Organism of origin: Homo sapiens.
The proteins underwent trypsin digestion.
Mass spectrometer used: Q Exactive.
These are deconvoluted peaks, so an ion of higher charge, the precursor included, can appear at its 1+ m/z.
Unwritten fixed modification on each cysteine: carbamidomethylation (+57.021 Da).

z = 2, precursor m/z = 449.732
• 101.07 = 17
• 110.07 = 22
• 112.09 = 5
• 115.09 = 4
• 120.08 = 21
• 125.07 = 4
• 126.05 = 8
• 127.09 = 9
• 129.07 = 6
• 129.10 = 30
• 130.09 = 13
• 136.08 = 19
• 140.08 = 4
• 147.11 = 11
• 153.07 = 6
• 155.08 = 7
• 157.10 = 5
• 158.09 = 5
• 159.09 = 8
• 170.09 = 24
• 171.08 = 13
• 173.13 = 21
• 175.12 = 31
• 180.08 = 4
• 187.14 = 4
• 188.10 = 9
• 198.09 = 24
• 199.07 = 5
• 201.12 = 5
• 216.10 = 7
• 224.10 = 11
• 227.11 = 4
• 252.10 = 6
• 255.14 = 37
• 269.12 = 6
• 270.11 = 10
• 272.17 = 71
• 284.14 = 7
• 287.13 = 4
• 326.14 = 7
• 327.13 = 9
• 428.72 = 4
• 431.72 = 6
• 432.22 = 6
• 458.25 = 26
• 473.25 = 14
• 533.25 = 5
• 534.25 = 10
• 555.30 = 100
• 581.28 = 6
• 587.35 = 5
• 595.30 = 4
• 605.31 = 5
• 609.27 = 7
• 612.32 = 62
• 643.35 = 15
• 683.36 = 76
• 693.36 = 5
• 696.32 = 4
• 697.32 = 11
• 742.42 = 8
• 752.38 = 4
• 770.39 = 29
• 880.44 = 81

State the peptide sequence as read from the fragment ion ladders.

Precursor: m/z 449.732; charge: 2+; neutral mass: 897.449 Da.

In the y series, reading runs from the C-terminus and begins at water plus a proton (19.018):
y1 175.12: +156.10 = R
y2 272.17: +97.05 = P
y3 458.25: +186.08 = W
y4 555.30: +97.05 = P
y5 612.32: +57.02 = G
y6 683.36: +71.04 = A
y7 770.39: +87.03 = S
Gap from the last y ion to MH+: 128.07 = Q

Here is the b series, read from the N-terminus and starting from a proton (1.007):
b2 216.10: +215.09 = a gap (could be N + T, or Q + S, in either order)
b3 287.13: +71.03 = A

Result: QSAGPWPR, 897.446 Da (calculated).

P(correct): 99%
Marked peaks:
* 175.12 = y1
* 272.17 = y2
* 458.25 = y3
* 555.30 = y4
* 612.32 = y5
* 683.36 = y6
* 770.39 = y7
* 216.10 = b2
* 287.13 = b3
* 158.09 = y1-NH3
* 255.14 = y2-NH3
* 595.30 = y5-NH3
* 752.38 = y7-H2O
* 198.09 = b2-H2O
* 199.07 = b2-NH3
* 269.12 = b3-H2O
* 270.11 = b3-NH3
* 326.14 = b4-H2O
* 327.13 = b4-NH3
* 609.27 = b6-H2O
* 101.07 = a1
* 188.10 = a2
* 127.09 = internal-GP-CO
* 129.07 = internal-AG
* 155.08 = internal-GP
* 284.14 = internal-PW
* 112.09 = R-NH3 immonium
* 159.09 = W immonium